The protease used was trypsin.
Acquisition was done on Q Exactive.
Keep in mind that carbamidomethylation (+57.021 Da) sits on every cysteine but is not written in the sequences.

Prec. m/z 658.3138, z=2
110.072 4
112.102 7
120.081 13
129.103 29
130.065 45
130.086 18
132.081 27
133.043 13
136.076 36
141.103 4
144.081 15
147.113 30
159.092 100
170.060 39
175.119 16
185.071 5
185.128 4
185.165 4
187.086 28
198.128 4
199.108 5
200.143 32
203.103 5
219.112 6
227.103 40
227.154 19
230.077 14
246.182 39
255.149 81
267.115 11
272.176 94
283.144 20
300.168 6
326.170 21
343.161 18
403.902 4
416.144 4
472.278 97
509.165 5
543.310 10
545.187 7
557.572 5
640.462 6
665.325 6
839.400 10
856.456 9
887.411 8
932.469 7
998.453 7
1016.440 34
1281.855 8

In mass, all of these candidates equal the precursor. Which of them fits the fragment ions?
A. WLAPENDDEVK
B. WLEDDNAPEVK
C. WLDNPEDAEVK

(B)

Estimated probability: 0.99
Interpreted peaks:
129.103 y1-H2O
130.086 y1-NH3
147.113 y1
159.092 imm(W)
199.108 PE-CO internal
227.103 PE internal
230.077 DN internal
246.182 y2
272.176 a2
300.168 b2
326.170 PEV internal
416.144 DDNA internal
472.278 y4
543.310 y5
887.411 y8
998.453 y9-H2O
1016.440 y9